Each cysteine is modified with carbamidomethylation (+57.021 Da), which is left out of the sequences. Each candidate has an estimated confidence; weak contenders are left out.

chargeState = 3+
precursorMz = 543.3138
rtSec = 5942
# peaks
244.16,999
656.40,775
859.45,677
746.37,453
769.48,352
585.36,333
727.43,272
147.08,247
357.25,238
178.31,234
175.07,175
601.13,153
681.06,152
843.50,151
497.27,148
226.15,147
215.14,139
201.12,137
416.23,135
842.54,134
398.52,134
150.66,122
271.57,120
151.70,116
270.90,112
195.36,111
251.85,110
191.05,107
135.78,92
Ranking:
  SSTNLKDILADLIPK, probability 0.99
Modified residues: none
Precursor mass error: +0.2 ppm
Share of listed intensity explained: 66%
Cleavages seen: 7 of 14
Specificity: one end was not made by the enzyme
Ions assigned:
a2: 147.08
b2: 175.07
y2-H2O: 226.15
y2: 244.16
y3: 357.25
y5: 585.36
y6: 656.40
y13^2: 727.43
b7: 746.37
y7: 769.48
b8: 859.45

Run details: Organism of origin: Homo sapiens. Enzyme used for proteolysis: trypsin. Note that the data were acquired on Orbitrap Fusion Lumos with HCD fragmentation.